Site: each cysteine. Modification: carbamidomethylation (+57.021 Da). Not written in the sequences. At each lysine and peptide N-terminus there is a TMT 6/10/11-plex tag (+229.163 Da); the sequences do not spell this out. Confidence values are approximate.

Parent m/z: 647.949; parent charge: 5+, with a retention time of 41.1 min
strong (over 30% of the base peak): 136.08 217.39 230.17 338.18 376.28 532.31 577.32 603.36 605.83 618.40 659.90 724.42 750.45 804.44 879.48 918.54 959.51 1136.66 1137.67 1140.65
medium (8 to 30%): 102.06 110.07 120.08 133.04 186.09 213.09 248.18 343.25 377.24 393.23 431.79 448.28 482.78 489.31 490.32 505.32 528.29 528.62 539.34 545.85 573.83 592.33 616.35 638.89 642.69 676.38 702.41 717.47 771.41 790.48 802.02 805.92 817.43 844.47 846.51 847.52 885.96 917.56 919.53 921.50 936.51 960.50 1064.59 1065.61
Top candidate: FKDDVM[Oxidation]PGTYCEIDLDKEK [99%]
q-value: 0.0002
Stretches of unproven order: K2-D4, P7-G8
Fragment ions:
y6++ 603.36
intact tag 230.17
y1 376.28
b6++ 605.83
b5++ 532.31
y7++ 659.90
y9++ 804.44
y8++ 724.42
Imm-Y 136.08
b1 377.24
y3++ 431.79
Imm-E 102.06
Imm-F 120.08
y11++ 936.51
y5++ 545.85
y2 505.32
b4++ 482.78
b2-NH3 717.47
y10++ 885.96
Imm-C(cam) 133.04
b10-H2O++ 805.92
y4++ 489.31

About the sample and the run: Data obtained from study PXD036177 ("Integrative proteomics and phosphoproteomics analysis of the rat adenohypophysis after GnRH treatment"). Organism(s): Rattus norvegicus. Experimental condition: material: adenohypophysis; multiplexed conditions: negative control and GnRH (gonadorelin) treated. Protease used: trypsin. For these measurements the instrument was Q Exactive HF and fragmentation was done by HCD.